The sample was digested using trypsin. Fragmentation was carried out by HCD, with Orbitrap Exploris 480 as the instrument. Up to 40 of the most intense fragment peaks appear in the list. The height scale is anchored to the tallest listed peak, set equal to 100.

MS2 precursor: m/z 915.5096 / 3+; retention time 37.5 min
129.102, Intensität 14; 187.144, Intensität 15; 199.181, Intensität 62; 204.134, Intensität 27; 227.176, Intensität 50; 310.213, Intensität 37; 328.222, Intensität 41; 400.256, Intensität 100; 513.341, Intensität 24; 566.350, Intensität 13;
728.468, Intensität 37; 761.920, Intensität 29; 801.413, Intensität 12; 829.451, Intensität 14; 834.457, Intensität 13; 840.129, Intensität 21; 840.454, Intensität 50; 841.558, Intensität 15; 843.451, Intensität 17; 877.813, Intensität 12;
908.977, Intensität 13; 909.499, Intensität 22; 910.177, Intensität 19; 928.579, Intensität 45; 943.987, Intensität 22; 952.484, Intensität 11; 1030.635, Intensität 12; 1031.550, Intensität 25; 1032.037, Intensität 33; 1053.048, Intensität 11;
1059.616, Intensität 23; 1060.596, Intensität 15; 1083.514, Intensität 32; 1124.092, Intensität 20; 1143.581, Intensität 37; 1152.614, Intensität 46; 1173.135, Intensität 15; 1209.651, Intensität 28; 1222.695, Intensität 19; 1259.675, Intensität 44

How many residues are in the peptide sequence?
The peptide has 25 residues.

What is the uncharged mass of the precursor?
2743.507 Da, found by subtracting 1.00728 from the m/z and multiplying the difference by 3.

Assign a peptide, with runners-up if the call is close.
ILTLGGKPLHTFEDYMSISKLPVGK
Probability: 99%

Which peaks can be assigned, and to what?
129.102 is y1-H2O, 199.181 is a2, 204.134 is y2, 227.176 is b2, 310.213 is b3-H2O, 328.222 is b3, 400.256 is y4, 513.341 is y5, 566.350 is b11^2, 728.468 is y7, 761.920 is b14^2, 834.457 is b15-H2O^2, 841.558 is y8, 843.451 is b15^2, 877.813 is y24^3, 908.977 is b16^2, 909.499 is precursor-H2O^3, 928.579 is y9, 943.987 is b17-NH3^2, 952.484 is b17^2, 1030.635 is b10, 1031.550 is y18^2, 1059.616 is y10, 1124.092 is y20^2, 1143.581 is y21-H2O^2, 1152.614 is y21^2, 1173.135 is b21^2, 1222.695 is y11, 1259.675 is y23^2